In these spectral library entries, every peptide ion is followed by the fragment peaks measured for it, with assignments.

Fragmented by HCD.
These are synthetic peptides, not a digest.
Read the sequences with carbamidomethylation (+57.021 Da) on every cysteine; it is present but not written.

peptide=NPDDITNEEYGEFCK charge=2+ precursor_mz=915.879
147.113   0.16 <y1>
184.108   0.19 <a2>
195.077   0.36 <b2-NH3>
212.103   0.39 <b2>
213.086   0.15 <int PD>
292.092   0.32
307.143   0.88 <y2>
308.105   0.15 <int FC>
310.103   0.31 <b3-NH3>
327.130   0.16 <b3>
328.114   0.97 <int PDD>
366.094   0.16
407.118   0.13
408.103   0.34
413.203   0.20
424.146   0.17 <b4-H2O>
425.129   0.50 <b4-NH3>
441.200   0.19 <int PDDI>
442.155   1.00 <b4>
451.182   0.13
454.211   0.74 <y3>
510.220   0.21
527.247   0.27 <a5>
538.214   0.23 <b5-NH3>
555.240   0.20 <b5>
583.253   0.17 <y4>
621.250   0.14
639.261   0.14 <b6-NH3>
640.276   0.88 <y5>
803.339   0.72 <y6>
932.383   0.46 <y7>
1043.408   0.14 <y8-H2O>
1061.421   0.38 <y8>
1175.467   0.56 <y9>
1259.473   0.16
1276.515   0.99 <y10>
1389.608   0.14 <y11>
1390.605   0.18 <y11 iso1>
1504.627   0.20 <y12>
1505.641   0.24 <y12 iso1>
Estimated confidence: 99%